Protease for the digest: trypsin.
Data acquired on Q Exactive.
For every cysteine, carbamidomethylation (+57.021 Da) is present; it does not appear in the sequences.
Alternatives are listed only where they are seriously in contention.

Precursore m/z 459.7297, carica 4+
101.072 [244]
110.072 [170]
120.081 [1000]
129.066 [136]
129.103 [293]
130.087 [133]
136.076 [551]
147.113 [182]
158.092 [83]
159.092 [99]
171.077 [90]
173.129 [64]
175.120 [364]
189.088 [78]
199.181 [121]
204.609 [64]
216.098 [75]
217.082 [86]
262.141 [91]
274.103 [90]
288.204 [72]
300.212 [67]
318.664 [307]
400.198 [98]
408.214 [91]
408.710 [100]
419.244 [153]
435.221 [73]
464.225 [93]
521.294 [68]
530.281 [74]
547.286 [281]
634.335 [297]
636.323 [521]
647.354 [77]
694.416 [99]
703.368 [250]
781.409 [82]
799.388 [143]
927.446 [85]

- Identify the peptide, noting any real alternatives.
  RHNLDYQQFSQMLR (0.99)

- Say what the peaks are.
  175.120 y1, 288.204 y2, 419.244 y3, 634.335 y5, 781.409 y6, 408.214 b3, 204.609 b3++, 521.294 b4, 636.323 b5, 318.664 b5++, 799.388 b6, 400.198 b6++, 927.446 b7, 464.225 b7++, 158.092 y1-NH3, 530.281 y4-NH3, 216.098 int SQ, 101.072 Imm-Q, 110.072 Imm-H, 120.081 Imm-F, 136.076 Imm-Y

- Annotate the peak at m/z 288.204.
  m/z 288.204 is y2: the last 2 residues (LR), charge 1+.

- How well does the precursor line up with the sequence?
  Theoretical m/z 459.7297; mass error 0.0 ppm.

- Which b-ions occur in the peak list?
  b3, b4, b5, b6 and b7.

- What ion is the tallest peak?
  Peak at m/z 120.081, assigned Imm-F: the immonium ion of phenylalanine.